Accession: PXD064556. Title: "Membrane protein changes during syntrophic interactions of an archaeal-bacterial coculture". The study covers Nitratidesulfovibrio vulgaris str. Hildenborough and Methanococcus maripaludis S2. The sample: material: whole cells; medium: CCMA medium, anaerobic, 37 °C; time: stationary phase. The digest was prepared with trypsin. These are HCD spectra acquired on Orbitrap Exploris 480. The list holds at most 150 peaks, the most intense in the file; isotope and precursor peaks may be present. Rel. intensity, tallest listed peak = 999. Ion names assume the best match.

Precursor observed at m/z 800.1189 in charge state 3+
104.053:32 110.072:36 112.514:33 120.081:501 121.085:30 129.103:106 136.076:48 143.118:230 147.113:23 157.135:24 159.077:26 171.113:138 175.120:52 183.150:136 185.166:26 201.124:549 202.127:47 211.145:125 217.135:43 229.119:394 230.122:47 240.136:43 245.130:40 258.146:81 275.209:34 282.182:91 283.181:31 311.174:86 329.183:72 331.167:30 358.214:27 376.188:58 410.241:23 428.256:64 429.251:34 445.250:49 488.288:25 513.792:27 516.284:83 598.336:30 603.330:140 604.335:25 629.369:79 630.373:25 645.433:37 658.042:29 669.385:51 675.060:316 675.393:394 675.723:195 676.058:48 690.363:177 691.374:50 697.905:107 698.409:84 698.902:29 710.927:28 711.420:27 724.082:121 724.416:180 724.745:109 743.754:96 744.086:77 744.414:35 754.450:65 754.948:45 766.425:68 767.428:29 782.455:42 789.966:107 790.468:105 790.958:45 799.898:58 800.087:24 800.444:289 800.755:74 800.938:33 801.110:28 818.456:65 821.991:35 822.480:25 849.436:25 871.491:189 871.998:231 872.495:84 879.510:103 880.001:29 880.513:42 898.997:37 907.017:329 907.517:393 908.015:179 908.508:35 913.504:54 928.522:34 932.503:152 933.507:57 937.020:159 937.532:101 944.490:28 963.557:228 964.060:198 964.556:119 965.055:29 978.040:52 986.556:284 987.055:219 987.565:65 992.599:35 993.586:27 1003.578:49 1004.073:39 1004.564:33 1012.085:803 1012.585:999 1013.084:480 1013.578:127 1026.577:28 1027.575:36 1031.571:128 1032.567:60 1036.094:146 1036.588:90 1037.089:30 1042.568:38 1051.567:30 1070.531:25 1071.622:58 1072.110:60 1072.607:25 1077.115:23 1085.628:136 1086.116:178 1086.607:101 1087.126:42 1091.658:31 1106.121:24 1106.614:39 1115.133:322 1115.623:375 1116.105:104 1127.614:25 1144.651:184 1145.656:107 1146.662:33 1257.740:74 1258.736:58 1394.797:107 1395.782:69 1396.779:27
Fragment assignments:
m/z 1012.585: y18++ 13C
m/z 1012.085: y18++
m/z 201.124: a2
m/z 120.081: F immonium
m/z 1013.084: y18++ 13C2
m/z 675.393: y18+++ 13C
m/z 229.119: b2
m/z 907.517: y16++ 13C
m/z 907.017: y16++
m/z 675.060: y18+++
m/z 871.998: y15++ 13C
m/z 963.557: y17++
m/z 964.060: y17++ 13C
m/z 675.723: y18+++ 13C2
m/z 871.491: y15++
m/z 1144.651: y10
m/z 724.416: y19+++ 13C
m/z 908.015: y16++ 13C2
m/z 690.363: y6
m/z 932.503: y8
m/z 603.330: y5
m/z 183.150: internal-PL-CO
m/z 1085.628: y19++
m/z 1031.571: y9
m/z 1013.578: y18++ 13C3
m/z 211.145: internal-PL
m/z 724.082: y19+++
m/z 964.556: y17++ 13C2
m/z 724.745: y19+++ 13C2
m/z 1145.656: y10 13C
m/z 789.966: y14++
m/z 697.905: y12++
m/z 1394.797: y12
m/z 790.468: y14++ 13C
m/z 282.182: internal-PLA
m/z 698.409: y12++ 13C
m/z 872.495: y15++ 13C2
m/z 516.284: y9++
m/z 629.369: y11++
m/z 1257.740: y11
m/z 754.450: y13++
m/z 818.456: y7
m/z 1032.567: y9 13C
m/z 1258.736: y11 13C
m/z 376.188: b3
m/z 933.507: y8 13C
m/z 175.120: y1
m/z 1003.578: y18-NH3++
m/z 136.076: Y immonium
m/z 676.058: y18+++ 13C3
m/z 202.127: a2 13C
m/z 230.122: b2 13C
m/z 790.958: b14++
m/z 754.948: y13++ 13C
m/z 245.130: y4-NH3++
m/z 1004.073: y18-NH3++ 13C
m/z 110.072: H immonium
m/z 429.251: internal-FPLA
m/z 1146.662: y10 13C2
m/z 104.053: M immonium
m/z 121.085: F immonium 13C
m/z 965.055: y17++ 13C3
m/z 358.214: internal-IFP
m/z 1127.614: y10-NH3
m/z 604.335: y5 13C
m/z 1077.115: y19-NH3++
Possible identities: {"DIFPLAYAIHILVNKSPVTMR": "firm, 99%"}
Modifications: none
Formula: C112H180N28O28S
Theoretical neutral mass: 2397.3243 Da
Precursor mass error: +4.4 ppm
Bonds covered: 16 of 20
Species: Methanococcus maripaludis
Measured neutral mass: 2397.335 Da